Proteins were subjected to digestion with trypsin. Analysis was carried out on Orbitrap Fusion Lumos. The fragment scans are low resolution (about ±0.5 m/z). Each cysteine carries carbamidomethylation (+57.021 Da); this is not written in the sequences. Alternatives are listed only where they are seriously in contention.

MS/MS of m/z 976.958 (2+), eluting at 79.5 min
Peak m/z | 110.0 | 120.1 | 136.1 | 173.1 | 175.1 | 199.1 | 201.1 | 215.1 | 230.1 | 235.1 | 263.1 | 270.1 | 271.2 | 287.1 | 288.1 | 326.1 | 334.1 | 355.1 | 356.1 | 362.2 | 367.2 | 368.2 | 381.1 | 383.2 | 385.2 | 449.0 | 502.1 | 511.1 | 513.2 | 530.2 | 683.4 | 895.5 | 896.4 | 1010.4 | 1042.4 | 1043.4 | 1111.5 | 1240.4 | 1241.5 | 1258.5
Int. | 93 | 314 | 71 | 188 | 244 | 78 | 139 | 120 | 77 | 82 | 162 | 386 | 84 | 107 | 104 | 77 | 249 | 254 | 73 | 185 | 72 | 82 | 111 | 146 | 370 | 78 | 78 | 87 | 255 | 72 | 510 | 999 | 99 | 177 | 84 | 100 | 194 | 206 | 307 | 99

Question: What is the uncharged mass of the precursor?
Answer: 1951.901 Da, found by subtracting 1.00728 from the m/z and multiplying the difference by 2.

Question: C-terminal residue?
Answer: Arginine, R.

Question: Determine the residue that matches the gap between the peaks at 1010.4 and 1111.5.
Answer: Difference 101.1, in line with threonine (T) (residue mass 101.0).

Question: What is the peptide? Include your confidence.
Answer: {"VDFADM[+15.9949]FTDPDGIQPLR": "99%"}

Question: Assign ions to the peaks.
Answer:
- y8, 895.5
- y6, 683.4
- y2-H2O, 270.1
- y3, 385.2
- imm. F, 120.1
- y4, 513.2
- a3, 334.1
- y1, 175.1
- y10, 1111.5
- b3, 362.2
- y9, 1010.4
- b2, 215.1
- y2, 288.1
- y8 13C, 896.4
- y11, 1258.5
- y3-NH3, 368.2
- b5-H2O, 530.2
- y3-H2O, 367.2

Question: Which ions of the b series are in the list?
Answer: b2 and b3.

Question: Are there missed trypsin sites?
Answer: Zero.

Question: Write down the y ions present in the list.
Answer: y1, y2, y3, y4, y6, y8, y9, y10 and y11.

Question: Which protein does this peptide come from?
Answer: Putative virion structural protein 11 (SPN3US_0140, G5DEN3), residues 73 to 89.